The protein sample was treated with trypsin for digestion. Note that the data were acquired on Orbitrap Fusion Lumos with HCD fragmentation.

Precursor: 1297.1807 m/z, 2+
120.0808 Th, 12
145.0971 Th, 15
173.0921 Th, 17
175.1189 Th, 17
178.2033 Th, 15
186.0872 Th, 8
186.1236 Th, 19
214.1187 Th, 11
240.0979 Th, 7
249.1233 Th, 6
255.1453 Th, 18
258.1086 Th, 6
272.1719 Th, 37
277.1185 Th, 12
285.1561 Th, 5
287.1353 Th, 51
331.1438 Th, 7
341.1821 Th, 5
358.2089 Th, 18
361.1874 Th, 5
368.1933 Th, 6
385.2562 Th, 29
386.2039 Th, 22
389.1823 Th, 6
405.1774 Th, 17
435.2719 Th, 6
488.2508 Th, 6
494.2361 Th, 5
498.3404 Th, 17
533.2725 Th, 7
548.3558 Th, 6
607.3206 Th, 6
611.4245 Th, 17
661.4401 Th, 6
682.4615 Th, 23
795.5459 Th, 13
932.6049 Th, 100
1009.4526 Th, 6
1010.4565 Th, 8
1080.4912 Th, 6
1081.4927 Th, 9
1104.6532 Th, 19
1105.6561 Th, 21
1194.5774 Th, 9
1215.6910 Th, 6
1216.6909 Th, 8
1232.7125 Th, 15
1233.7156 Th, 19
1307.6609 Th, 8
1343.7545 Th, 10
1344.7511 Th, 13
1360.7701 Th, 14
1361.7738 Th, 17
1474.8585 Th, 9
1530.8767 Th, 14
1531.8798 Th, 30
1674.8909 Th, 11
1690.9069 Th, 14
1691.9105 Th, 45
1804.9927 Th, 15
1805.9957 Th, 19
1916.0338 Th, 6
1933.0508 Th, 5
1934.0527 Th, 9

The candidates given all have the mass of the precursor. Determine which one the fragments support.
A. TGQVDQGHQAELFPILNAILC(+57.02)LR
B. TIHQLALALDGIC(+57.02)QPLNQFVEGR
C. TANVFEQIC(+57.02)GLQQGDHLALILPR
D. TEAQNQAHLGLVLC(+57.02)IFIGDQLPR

Option: C; peptide: TANVFEQIC(+57.02)GLQQGDHLALILPR.

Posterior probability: 99%
Fragment annotation:
y1 +R	175.12
y2 +P	272.17
y3 +L	385.26
y4 +I	498.34
y5 +L	611.42
y6 +A	682.46
y7 +L	795.55
y8 +H	932.60
y10 +GD	1104.65
y11 +Q	1232.71
y12 +Q	1360.77
y14 +GL	1530.88
y15 +C(+57.02)	1690.91
b2 +TA	173.09
b3 +N	287.14
b4 +V	386.20
b5 +F	533.27
y2-NH3	255.15
y11-NH3	1215.69
y12-NH3	1343.75
b4-H2O	368.19
a2	145.10
a4	358.21
int(AN)	186.09
int(NV-CO)	186.12
int(NV)	214.12
int(EQ-H2O)	240.10
int(FE-CO)	249.12
int(EQ)	258.11
int(FE)	277.12
int(ANV)	285.16
int(IC(+57.02)G)	331.14
int(NVF)	361.19
int(FEQ)	405.18
int(HLAL)	435.27
immonium F	120.08
y10 M+1	1105.66
y11-NH3 M+1	1216.69
y11 M+1	1233.72
y12-NH3 M+1	1344.75
y12 M+1	1361.77